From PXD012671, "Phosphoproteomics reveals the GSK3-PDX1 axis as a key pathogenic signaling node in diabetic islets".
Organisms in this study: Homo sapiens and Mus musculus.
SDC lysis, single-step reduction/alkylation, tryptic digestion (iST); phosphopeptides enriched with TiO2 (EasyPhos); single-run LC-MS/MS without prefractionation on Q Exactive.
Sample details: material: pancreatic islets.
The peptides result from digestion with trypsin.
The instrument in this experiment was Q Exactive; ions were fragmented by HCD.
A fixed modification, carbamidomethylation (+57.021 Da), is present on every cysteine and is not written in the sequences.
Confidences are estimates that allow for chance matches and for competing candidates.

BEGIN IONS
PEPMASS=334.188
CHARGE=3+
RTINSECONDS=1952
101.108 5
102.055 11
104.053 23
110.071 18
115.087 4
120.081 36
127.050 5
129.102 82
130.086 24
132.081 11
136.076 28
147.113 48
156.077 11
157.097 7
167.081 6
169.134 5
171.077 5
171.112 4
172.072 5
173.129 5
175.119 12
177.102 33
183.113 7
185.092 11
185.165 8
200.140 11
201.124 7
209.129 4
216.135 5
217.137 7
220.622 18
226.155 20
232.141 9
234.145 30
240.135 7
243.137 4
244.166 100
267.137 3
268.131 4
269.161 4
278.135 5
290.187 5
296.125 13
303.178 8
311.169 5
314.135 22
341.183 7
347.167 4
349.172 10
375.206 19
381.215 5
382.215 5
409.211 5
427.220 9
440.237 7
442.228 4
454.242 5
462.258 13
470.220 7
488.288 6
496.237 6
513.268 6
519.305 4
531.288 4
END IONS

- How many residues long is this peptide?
  Number of residues: 9.

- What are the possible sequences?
  AKPSELMPK, 99%

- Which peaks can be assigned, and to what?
  K immonium = 101.108, E immonium = 102.055, M immonium = 104.053, y1-18 = 129.102, y1-17 = 130.086, y1 = 147.113, b2-17 = 183.113, b2 = 200.140, y2-18 = 226.155, y2 = 244.166, internal-PSE-18 = 296.125, internal-PSE = 314.135, y3 = 375.206, internal-PSEL = 427.220, internal-KPSE = 442.228, y4 = 488.288, b5-17 = 496.237, b5 = 513.268

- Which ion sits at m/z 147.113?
  What appears at m/z 147.113 is y1, namely the last residue (K), charge 1+.

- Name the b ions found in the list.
  b2 and b5.

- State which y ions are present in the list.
  y1, y2, y3 and y4.

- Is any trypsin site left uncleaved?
  It has none.